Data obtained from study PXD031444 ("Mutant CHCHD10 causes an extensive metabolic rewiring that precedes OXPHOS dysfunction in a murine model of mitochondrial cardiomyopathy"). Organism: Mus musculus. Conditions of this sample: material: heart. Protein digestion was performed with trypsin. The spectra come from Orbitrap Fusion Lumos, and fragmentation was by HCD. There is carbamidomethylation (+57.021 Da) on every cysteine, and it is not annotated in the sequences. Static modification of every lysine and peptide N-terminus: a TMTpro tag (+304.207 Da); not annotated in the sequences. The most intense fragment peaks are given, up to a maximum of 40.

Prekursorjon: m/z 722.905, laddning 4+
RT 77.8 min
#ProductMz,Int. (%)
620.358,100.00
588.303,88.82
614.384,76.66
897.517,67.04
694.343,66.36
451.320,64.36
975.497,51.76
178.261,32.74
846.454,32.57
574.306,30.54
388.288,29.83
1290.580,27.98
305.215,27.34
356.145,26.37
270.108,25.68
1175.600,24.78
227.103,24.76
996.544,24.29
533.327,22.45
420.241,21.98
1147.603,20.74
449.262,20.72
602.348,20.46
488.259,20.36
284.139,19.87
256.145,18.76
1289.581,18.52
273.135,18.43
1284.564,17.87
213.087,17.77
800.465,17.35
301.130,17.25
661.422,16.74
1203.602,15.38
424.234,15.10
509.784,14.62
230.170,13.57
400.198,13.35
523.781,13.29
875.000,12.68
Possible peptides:
- DISPEEIDLKNEPWYK (confidence 0.99)
Formula: C114[13C]21H209N23[15N]6O39
Calculated monoisotopic mass: 2887.5789 Da
Intensity explained: 56%
Backbone bonds with an ion: 11 of 15
Protein match: Sorbin and SH3 domain-containing protein 1 (Sorbs1, Q62417)
Location: 343-358
Species: Mus musculus
Stretches of unproven order: P4-E5, I7-D8, L9-K10, N11-E12
Assigned peaks: int. PE (227.103), int. PW-CO (256.145), int. PW (284.139), whole tag (305.215), int. PEE (356.145), b1 (420.241), y4++ (449.262), y1 (451.320), b2 (533.327), b3-H2O (602.348), y2 (614.384), b3 (620.358), int. DLK (661.422), y3 (800.465), b5 (846.454), b10++ (875.000), y4 (897.517), b6 (975.497), b12++ (996.544), b8 (1203.602)